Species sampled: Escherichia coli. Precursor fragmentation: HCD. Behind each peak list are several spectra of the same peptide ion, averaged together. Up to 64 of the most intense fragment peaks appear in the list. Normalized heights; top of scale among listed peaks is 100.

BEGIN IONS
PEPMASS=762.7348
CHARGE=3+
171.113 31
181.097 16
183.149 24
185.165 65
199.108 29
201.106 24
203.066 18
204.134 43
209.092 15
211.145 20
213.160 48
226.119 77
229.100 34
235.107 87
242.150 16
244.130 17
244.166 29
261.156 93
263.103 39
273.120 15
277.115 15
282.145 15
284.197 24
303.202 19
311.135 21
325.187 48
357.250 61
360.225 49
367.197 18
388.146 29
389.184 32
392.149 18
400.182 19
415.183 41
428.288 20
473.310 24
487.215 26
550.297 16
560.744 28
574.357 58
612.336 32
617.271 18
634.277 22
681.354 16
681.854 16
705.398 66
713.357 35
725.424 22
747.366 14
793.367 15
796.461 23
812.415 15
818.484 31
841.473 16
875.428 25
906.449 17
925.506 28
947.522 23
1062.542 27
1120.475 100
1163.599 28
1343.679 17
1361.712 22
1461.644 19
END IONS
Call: VLAEQALAQ(deam)PTTDELMTLVNK
ID confidence: 99%
Modifications: deamidation on Q9
Elemental formula: C99H168N24O35S
Bond coverage: 15 of 20
From protein: Phosphoenolpyruvate-protein phosphotransferase (ptsI, P08839)
Species: Escherichia coli
What each peak is: 185.165 = a2, 213.160 = b2, 244.130 = y2-NH3, 261.156 = y2, 284.197 = b3, 360.225 = y3, 400.182 = internal-AEQA, 415.183 = internal-PTTD, 473.310 = y4, 574.357 = y5, 612.336 = b6, 681.354 = y12²⁺, 681.854 = y12²⁺ iso1, 705.398 = y6, 725.424 = b7, 796.461 = b8, 818.484 = y7, 925.506 = b9, 947.522 = y8, 1062.542 = y9, 1163.599 = y10, 1343.679 = y12-H2O, 1361.712 = y12